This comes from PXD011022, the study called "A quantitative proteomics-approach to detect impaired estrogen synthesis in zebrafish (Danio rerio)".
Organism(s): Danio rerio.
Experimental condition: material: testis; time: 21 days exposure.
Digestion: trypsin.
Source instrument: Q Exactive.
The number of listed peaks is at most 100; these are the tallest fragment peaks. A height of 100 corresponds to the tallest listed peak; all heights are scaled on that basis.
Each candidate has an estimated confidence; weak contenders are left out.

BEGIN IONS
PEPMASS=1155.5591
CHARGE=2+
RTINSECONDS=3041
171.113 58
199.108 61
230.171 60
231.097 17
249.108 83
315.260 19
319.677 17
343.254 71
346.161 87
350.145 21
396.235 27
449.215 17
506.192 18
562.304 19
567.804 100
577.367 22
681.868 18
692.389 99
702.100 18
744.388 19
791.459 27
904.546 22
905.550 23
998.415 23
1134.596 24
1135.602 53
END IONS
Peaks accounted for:
| m/z | ion |
|---|---|
| 249.108 | y2 +TE |
| 346.161 | y3 +P |
| 506.192 | y4 +C[Carbamidomethyl] |
| 343.254 | b1 +[TMT6plex]-L |
| 577.367 | b3 +PH |
| 692.389 | b4 +D |
| 791.459 | b5 +V |
| 904.546 | b6 +I |
| 1134.596 | b8 +DD |
| 231.097 | y2-H2O |
| 744.388 | b12-H2O++ |
| 315.260 | a1 |
| 171.113 | int AV |
| 199.108 | int PT |
| 350.145 | int PHD |
| 449.215 | int PHDV |
| 230.171 | whole tag |
| 905.550 | b6 iso1 |
Sequences that fit: {"[TMT6plex]-LPHDVIDDINSGAVEC[Carbamidomethyl]PTE": "99%"}
Modifications: a TMT 6/10/11-plex tag on the N-terminus and carbamidomethylation on C16 | Share of listed intensity explained: 73% | Bond coverage: 9 of 18 | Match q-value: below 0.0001 | Protein match: Large ribosomal subunit protein uL11 (rpl12, Q7ZUG1) | Position in protein: 147-165 | Observed mass: 2309.104 Da